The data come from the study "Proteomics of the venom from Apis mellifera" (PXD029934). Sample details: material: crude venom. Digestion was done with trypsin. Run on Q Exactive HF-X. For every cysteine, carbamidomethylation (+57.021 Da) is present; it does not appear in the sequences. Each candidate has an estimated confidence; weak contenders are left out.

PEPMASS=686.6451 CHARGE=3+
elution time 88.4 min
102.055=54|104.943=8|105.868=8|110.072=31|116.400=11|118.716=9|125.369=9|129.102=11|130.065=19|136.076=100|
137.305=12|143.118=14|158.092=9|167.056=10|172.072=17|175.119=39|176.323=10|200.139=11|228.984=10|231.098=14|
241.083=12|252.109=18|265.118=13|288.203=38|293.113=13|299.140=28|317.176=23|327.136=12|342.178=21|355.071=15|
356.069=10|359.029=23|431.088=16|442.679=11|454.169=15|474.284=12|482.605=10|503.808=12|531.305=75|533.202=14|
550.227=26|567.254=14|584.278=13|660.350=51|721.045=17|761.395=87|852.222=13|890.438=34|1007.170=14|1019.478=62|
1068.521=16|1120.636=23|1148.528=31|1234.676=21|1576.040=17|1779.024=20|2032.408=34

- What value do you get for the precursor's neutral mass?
  The expression (m/z − 1.00728) × 3 evaluates to 2056.913 Da.

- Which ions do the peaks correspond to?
  175.119 y1, 288.203 y2, 474.284 y3, 531.305 y4, 660.350 y5, 761.395 y6, 890.438 y7, 1019.478 y8, 1148.528 y9, 172.072 b2, 584.278 b6, 158.092 y1-NH3, 454.169 b5-NH3, 567.254 b6-NH3, 231.098 internal-ET, 265.118 internal-YE-CO, 293.113 internal-YE, 299.140 internal-YY-CO, 327.136 internal-YY, 342.178 internal-NNI, 102.055 imm E, 136.076 imm Y

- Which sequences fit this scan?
  1. GNANNIYYEEETEGWLR	0.99